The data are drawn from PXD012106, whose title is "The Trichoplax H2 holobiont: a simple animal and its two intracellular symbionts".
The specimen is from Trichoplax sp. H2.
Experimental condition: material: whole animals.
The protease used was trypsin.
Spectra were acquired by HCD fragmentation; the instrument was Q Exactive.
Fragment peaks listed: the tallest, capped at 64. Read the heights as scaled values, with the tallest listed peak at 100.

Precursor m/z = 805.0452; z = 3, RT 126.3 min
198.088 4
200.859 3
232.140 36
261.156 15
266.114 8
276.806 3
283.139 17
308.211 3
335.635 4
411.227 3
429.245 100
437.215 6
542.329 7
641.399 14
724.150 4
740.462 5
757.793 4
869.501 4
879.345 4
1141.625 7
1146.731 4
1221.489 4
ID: QGPPGGQGGM(ox)M(ox)GGQGGSAEVVIPANK
Reliability: fairly high, 90%
Alternatives: none
Modified residues: oxidation on M10 and oxidation on M11
Elemental formula: C98H161N31O36S2
Share of listed intensity explained: 70%
Residues the ladder does not order: Q1-P3, P4-G5, G6-Q14, G15-A18, P23-A24, N25-K26
Peaks accounted for:
y2+ 261.16
b3-NH3+ 266.11
b3+ 283.14
y4+ 429.25
b5+ 437.22
y5+ 542.33
y6+ 641.40
y7+ 740.46
y8+ 869.50
y12+ 1141.63